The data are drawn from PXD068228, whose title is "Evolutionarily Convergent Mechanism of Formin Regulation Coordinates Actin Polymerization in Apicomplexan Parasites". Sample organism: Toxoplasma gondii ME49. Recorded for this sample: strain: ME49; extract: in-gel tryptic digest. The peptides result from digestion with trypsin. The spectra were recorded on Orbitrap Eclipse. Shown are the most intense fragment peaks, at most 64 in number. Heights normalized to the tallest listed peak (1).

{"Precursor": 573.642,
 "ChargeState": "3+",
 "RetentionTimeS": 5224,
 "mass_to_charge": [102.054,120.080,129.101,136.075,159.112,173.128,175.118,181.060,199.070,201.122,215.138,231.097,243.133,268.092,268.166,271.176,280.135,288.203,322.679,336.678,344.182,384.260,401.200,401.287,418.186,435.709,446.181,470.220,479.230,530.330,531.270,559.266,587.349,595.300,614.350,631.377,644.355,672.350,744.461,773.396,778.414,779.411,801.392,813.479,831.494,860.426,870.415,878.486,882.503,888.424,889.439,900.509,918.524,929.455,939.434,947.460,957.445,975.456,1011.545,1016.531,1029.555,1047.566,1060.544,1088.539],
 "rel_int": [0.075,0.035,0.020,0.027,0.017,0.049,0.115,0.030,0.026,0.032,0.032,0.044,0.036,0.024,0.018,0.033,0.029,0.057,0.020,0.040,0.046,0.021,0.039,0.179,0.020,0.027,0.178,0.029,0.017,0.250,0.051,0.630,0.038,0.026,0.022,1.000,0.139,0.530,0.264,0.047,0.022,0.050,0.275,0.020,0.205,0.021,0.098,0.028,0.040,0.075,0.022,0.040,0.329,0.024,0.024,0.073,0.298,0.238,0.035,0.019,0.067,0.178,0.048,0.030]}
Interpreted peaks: 102.054 Imm-E, 173.128 int. SI-CO, 175.118 y1, 201.122 int. SI, 215.138 int. IT, 231.097 int. TE, 243.133 int. EL, 271.176 y2-NH3, 280.135 b4++, 288.203 y2, 336.678 b5++, 344.182 int. ITE, 384.260 y3-NH3, 401.200 b6++, 401.287 y3, 418.186 a3, 435.709 b7-H2O++, 446.181 b3, 479.230 b8-H2O++, 530.330 y4, 531.270 a4, 559.266 b4, 595.300 b10++, 614.350 y5-NH3, 631.377 y5, 644.355 a5, 672.350 b5, 744.461 y6, 773.396 y13-NH3++, 801.392 b6, 813.479 y7-H2O, 831.494 y7, 860.426 a7, 870.415 b7-H2O, 888.424 b7, 900.509 y8-H2O, 918.524 y8, 947.460 a8, 957.445 b8-H2O, 975.456 b8, 1029.555 y9-H2O, 1047.566 y9, 1060.544 a9, 1088.539 b9
Peptide call: RC[+57.0215]ELIESSITELLR
Match probability: 99%
Competing matches: none close
Mods: carbamidomethylation on C2 | Elemental formula: C72H127N21O25S | Explained intensity: 92% | Bond coverage: 11 of 13 | Precursor neutral mass: 1717.904 Da